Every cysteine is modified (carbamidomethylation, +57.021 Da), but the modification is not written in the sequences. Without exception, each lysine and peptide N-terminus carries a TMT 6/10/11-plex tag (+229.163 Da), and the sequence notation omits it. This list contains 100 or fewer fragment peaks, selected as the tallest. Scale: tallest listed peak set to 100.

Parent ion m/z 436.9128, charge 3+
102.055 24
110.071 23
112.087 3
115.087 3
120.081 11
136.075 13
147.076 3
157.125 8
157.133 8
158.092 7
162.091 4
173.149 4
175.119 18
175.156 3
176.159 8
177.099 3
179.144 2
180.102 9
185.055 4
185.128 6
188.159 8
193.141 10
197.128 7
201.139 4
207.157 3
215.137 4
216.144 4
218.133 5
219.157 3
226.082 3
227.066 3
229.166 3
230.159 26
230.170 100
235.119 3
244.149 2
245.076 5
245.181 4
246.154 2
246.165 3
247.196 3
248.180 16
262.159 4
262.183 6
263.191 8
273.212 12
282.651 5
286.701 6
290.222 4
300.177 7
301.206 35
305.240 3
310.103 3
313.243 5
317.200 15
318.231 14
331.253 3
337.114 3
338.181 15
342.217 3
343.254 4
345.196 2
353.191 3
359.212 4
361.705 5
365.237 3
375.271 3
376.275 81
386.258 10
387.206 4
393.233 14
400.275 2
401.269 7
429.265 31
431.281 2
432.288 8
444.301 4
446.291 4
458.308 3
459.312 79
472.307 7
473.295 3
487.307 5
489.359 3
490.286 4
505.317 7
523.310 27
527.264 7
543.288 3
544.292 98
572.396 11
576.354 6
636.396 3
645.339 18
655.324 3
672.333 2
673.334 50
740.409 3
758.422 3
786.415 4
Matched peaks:
- imm(E), 102.055
- y2-CH4SO(2+), 230.159
- intact tag, 230.170
- y2(2+), 262.159
- a1, 273.212
- b1, 301.206
- y1, 376.275
- a2, 401.269
- b2, 429.265
- y2-CH4SO, 459.312
- y2, 523.310
- b3-NH3, 527.264
- b3, 544.292
- y3-CH4SO, 572.396
- y3, 636.396
- a4, 645.339
- b4-H2O, 655.324
- b4, 673.334
- a5, 758.422
- b5, 786.415
Possible sequences:
- AQDELM(+15.99)K, probability 99%
Chemical formula: C50[13C]8H99N11[15N]2O18S; Calculated monoisotopic mass: 1307.7161 Da; Precursor mass error: +0.4 ppm; Backbone bonds with an ion: 6 of 6; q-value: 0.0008; Organism: Mus musculus; Precursor neutral mass: 1307.717 Da; Order not fixed by the main ion series: none

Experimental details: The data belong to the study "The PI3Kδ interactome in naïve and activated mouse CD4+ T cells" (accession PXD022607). Biological source: Mus musculus. Conditions of this sample: material: CD4+ T cell blasts; extract: streptavidin affinity purification; mixed: p110δ-AviTag vs control pull-down, unstimulated vs TCR-stimulated. Proteins were proteolysed with trypsin. Run on Q Exactive Plus, fragmented with HCD.